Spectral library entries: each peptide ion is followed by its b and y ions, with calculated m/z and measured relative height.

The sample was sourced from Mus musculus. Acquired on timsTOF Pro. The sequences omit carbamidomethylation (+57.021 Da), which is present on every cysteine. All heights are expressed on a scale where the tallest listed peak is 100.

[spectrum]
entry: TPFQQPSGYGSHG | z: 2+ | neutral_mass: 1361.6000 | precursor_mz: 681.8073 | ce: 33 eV
|#|peak_mz|Abundance|assignment|
|-----|-----|-----|-----|
|1|300.130|15|y(3)|
|2|346.176|14|b(3)|
|3|357.152|11|y(4)|
|4|474.235|34|b(4)|
|5|520.215|23|y(5)|
|6|577.237|10|y(6)|
|7|602.293|65|b(5)|
|8|664.269|18|y(7)|
|9|699.346|5|b(6)|
|10|761.321|100|y(8)|
|11|786.378|9|b(7)|
|12|843.400|8|b(8)|
|13|889.380|20|y(9)|
|14|1006.463|1|b(9)|
|15|1017.438|7|y(10)|
|16|1063.484|7|b(10)|

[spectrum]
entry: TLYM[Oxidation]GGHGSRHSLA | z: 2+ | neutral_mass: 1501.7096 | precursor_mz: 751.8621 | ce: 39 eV
|#|peak_mz|Abundance|assignment|
|-----|-----|-----|-----|
|1|378.202|45|b(3)|
|2|427.230|87|y(4)|
|3|525.238|46|b(4)|
|4|583.331|63|y(5)|
|5|639.281|63|b(6)|
|6|670.363|52|y(6)|
|7|727.385|82|y(7)|
|8|776.340|100|b(7)|
|9|864.443|54|y(8)|
|10|921.465|35|y(9)|
|11|978.486|51|y(10)|
|12|1076.494|85|b(10)|

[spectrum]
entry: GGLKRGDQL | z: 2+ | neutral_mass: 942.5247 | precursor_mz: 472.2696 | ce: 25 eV
|#|peak_mz|Abundance|assignment|
|-----|-----|-----|-----|
|1|512.330|10|b(5)|
|2|569.352|23|b(6)|
|3|588.310|39|y(5)|
|4|684.379|100|b(7)|
|5|716.405|32|y(6)|
|6|812.437|26|b(8)|
|7|829.489|26|y(7)|
|8|886.510|8|y(8)|

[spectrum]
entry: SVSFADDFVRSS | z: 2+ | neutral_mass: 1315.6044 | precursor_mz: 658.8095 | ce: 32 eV
|#|peak_mz|Abundance|assignment|
|-----|-----|-----|-----|
|1|349.183|47|y(3)|
|2|448.251|29|y(4)|
|3|492.245|33|b(5)|
|4|595.320|39|y(5)|
|5|607.272|19|b(6)|
|6|710.347|30|y(6)|
|7|722.299|14|b(7)|
|8|825.374|100|y(7)|
|9|896.411|21|y(8)|
|10|1043.479|63|y(9)|

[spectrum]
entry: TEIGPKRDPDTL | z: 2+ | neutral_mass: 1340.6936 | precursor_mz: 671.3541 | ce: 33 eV
|#|peak_mz|Abundance|assignment|
|-----|-----|-----|-----|
|1|344.182|100|b(3)|
|2|445.229|69|y(4)|
|3|560.256|59|y(5)|
|4|716.357|71|y(6)|
|5|844.452|60|y(7)|
|6|897.479|60|b(8)|
|7|941.505|65|y(8)|
|8|998.527|96|y(9)|

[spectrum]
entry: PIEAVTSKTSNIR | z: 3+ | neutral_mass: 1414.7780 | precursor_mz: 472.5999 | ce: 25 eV
|#|peak_mz|Abundance|assignment|
|-----|-----|-----|-----|
|1|340.187|47|b(3)|
|2|359.714|25|y(6)^2|
|3|402.246|36|y(3)|
|4|403.230|15|y(7)^2|
|5|411.224|19|b(4)|
|6|453.754|68|y(8)^2|
|7|464.261|51|b(9)^2|
|8|489.278|28|y(4)|
|9|503.288|30|y(9)^2|
|10|510.292|18|b(5)|
|11|538.807|29|y(10)^2|
|12|564.798|22|b(11)^2|
|13|590.326|97|y(5)|
|14|603.328|100|y(11)^2|
|15|611.340|17|b(6)|
|16|659.870|48|y(12)^2|
|17|698.372|10|b(7)|
|18|718.421|25|y(6)|
|19|805.453|22|y(7)|
|20|826.467|8|b(8)|
|21|906.500|26|y(8)|
|22|1005.569|15|y(9)|
|23|1076.606|4|y(10)|

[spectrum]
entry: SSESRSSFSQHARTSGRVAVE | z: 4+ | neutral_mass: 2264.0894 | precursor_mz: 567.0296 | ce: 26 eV
|#|peak_mz|Abundance|assignment|
|-----|-----|-----|-----|
|1|361.159|62|b(7)^2|
|2|434.693|45|b(8)^2|
|3|523.291|71|y(10)^2|
|4|547.247|77|b(5)|
|5|591.821|76|y(11)^2|
|6|610.768|21|b(11)^2|
|7|634.279|40|b(6)|
|8|646.287|36|b(12)^2|
|9|655.850|100|y(12)^2|
|10|699.366|74|y(13)^2|
|11|721.311|8|b(7)|
|12|772.900|61|y(14)^2|
|13|816.416|63|y(15)^2|
|14|859.932|62|y(16)^2|
|15|868.380|55|b(8)|
|16|955.412|43|b(9)|

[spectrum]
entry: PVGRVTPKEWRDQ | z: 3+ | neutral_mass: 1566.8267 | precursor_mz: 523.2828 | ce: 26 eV
|#|peak_mz|Abundance|assignment|
|-----|-----|-----|-----|
|1|410.251|43|b(4)|
|2|479.741|51|y(7)^2|
|3|482.782|95|b(9)^2|
|4|509.319|56|b(5)|
|5|575.822|42|b(10)^2|
|6|604.284|60|y(4)|
|7|610.367|57|b(6)|
|8|657.849|54|y(10)^2|
|9|686.360|100|y(11)^2|
|10|711.386|43|b(12)^2|
|11|733.326|63|y(5)|
|12|735.894|77|y(12)^2|
|13|861.421|64|y(6)|
|14|958.474|29|y(7)|

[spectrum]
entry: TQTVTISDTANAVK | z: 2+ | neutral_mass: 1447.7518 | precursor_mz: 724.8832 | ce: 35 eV
|#|peak_mz|Abundance|assignment|
|-----|-----|-----|-----|
|1|331.161|77|b(3)|
|2|431.261|100|y(4)|
|3|531.277|87|b(5)|
|4|603.346|18|y(6)|
|5|718.373|86|y(7)|
|6|805.405|80|y(8)|
|7|918.489|13|y(9)|
|8|1019.537|65|y(10)|

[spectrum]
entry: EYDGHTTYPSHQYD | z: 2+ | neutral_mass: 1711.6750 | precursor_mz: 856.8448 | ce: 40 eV
|#|peak_mz|Abundance|assignment|
|-----|-----|-----|-----|
|1|408.140|53|b(3)|
|2|425.167|64|y(3)|
|3|562.226|48|y(4)|
|4|602.221|100|b(5)|
|5|703.268|58|b(6)|
|6|746.310|79|y(6)|
|7|804.316|32|b(7)|
|8|909.374|35|y(7)|
|9|967.379|46|b(8)|
|10|1010.421|35|y(8)|
|11|1064.432|47|b(9)|